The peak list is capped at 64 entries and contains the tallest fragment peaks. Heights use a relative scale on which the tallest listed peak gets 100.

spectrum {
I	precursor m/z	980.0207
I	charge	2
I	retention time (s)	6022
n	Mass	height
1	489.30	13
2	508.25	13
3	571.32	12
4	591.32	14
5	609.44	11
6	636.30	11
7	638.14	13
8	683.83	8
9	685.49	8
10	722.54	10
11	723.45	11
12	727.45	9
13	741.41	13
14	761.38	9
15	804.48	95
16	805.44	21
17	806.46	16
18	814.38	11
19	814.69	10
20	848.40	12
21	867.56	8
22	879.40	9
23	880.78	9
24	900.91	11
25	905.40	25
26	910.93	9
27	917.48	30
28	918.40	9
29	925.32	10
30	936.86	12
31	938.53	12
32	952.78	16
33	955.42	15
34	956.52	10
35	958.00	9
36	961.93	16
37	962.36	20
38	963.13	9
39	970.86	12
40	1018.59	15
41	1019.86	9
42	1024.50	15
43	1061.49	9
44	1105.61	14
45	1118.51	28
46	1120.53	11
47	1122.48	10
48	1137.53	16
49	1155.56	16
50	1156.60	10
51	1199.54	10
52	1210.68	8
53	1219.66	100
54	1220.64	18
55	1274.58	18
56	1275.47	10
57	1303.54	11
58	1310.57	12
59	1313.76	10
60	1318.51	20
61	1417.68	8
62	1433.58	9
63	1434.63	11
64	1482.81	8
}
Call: PLESVTINSTIPAFVGGEK
Est. probability: 90%
Could also be: nothing close
PTMs: none; Molecular formula: C88H143N21O29; Monoisotopic mass: 1958.0361 Da; Error: -4.7 ppm; Source protein: PX domain-containing protein (AB1Y20_007771, A0AB34IUT6); Residues: 289-307; Neutral mass: 1958.027 Da; Peptide ends: one end was not made by the enzyme; Residues the ladder does not order: P1-I7, P12-A13, V15-K19
Ions assigned: y5 = 489.30 | b5-H2O = 508.25 | b6-H2O = 609.44 | y6 = 636.30 | y8 = 804.48 | y8 isotope = 805.44 | y9 = 917.48 | y9 isotope = 918.40 | y10 = 1018.59 | b10-H2O = 1024.50 | y11 = 1105.61 | b11 = 1155.56 | b11 isotope = 1156.60 | y12 = 1219.66 | y12 isotope = 1220.64

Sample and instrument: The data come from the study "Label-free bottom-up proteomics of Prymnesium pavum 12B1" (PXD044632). Sample from Prymnesium parvum. Sample details: strain: 12B1; material: lyophilized cell pellet; extract: tryptic peptides (urea/SDS lysate). Digestion protease: trypsin. Spectra were recorded on Orbitrap Fusion using CID fragmentation. MS2 resolution: low (0.5 m/z tolerance).